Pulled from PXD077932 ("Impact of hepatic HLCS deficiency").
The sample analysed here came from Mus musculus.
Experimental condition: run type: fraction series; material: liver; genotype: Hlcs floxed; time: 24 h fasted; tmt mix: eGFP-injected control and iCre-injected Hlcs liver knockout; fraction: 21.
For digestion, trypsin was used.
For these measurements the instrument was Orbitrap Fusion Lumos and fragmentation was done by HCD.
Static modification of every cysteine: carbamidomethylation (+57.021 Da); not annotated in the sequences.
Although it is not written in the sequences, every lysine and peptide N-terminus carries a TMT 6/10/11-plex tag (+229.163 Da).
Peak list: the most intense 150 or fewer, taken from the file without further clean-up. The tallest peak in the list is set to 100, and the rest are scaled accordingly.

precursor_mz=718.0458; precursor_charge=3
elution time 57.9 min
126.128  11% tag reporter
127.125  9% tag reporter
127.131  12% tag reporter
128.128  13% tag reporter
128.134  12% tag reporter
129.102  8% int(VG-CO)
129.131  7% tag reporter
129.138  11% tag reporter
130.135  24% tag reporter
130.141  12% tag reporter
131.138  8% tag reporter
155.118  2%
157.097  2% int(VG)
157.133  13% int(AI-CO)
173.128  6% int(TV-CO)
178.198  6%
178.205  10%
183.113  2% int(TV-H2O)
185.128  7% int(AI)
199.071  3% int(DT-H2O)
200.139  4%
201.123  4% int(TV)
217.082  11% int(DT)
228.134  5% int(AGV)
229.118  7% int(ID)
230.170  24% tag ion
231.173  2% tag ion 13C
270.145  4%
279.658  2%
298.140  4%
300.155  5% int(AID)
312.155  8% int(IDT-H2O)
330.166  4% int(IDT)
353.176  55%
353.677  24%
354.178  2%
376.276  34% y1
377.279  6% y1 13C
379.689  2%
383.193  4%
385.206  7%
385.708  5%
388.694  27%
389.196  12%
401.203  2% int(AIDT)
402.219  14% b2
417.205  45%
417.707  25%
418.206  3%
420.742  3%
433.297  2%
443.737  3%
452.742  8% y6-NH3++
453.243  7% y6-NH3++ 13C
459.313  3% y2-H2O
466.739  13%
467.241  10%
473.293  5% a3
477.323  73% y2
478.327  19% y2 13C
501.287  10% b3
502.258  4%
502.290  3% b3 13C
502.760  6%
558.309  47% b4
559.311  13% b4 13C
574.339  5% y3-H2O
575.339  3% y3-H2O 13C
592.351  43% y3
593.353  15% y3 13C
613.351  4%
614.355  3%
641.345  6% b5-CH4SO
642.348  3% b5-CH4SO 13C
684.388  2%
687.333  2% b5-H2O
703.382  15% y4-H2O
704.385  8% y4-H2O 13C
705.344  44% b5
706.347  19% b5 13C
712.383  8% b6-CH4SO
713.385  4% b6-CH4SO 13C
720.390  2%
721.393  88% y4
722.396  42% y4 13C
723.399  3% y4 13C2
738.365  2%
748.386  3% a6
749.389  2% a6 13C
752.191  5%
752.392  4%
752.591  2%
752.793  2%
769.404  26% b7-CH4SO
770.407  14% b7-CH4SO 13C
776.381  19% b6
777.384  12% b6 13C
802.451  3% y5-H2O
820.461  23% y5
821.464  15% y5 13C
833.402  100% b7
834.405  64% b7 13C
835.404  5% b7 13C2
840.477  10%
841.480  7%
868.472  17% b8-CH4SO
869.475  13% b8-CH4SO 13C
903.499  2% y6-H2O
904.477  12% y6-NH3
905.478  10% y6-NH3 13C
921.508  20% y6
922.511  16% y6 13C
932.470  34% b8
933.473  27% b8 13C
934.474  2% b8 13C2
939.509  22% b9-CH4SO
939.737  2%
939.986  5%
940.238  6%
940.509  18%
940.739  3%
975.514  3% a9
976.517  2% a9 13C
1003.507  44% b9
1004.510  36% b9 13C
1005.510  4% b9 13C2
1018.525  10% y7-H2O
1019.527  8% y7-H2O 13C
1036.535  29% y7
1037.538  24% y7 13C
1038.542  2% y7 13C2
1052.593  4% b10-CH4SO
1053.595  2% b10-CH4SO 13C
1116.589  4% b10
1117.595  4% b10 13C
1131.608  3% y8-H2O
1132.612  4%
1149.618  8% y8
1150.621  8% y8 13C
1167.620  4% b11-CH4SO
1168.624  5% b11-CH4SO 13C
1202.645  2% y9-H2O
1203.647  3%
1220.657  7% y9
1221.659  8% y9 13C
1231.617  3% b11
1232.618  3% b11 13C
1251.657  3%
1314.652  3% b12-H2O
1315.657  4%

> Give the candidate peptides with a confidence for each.
GDVGM(ox)AGVAIDTVEDTK, probability 99%

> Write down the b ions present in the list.
b2, b3, b4, b5, b6, b7, b8, b9, b10 and b11.

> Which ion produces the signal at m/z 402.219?
m/z 402.219 = b2; the first 2 residues (GD), charge 1+.

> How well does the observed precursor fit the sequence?
The m/z should be 718.0451 in theory, so the error is +1.0 ppm.

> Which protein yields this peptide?
Methylmalonyl-CoA mutase, mitochondrial (Mmut, P16332), residues 153 to 169.